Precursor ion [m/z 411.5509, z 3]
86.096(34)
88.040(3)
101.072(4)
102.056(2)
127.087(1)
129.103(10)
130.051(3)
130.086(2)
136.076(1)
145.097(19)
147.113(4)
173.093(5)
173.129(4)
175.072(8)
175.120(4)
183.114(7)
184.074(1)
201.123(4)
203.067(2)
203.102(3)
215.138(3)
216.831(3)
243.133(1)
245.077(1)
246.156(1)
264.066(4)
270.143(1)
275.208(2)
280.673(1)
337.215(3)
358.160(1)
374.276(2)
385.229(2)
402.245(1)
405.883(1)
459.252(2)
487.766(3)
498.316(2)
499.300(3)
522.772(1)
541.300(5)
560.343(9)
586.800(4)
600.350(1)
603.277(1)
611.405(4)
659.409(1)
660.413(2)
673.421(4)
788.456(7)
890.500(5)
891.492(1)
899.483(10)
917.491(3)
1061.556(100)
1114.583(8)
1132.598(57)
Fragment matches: 147.113 [y1+], 275.208 [y2+], 374.276 [y3+], 560.343 [y5+], 280.673 [y5++], 673.421 [y6+], 337.215 [y6++], 788.456 [y7+], 917.491 [y8+], 459.252 [y8++], 203.067 [b2+], 129.103 [y1-H2O+], 130.086 [y1-NH3+], 899.483 [y8-H2O+], 88.040 [a1+], 175.072 [a2+], 405.883 [parent-NH3+++], 358.160 [internal-IED], 86.096 [immonium L/I], 102.056 [immonium E]
Rank 1: DSIEDLGEVKK 99%
Mods: none
Molecular formula: C52H89N13O21
Matched intensity: 28%
Backbone bonds with an ion: 8 of 10
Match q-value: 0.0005
Species: Homo sapiens

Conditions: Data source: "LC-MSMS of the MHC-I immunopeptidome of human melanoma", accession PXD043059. organism=Homo sapiens. Sample conditions: extract: MHC class I immunoprecipitated peptides. These are peptides measured without any protease digest. Spectrometer: orbitrap.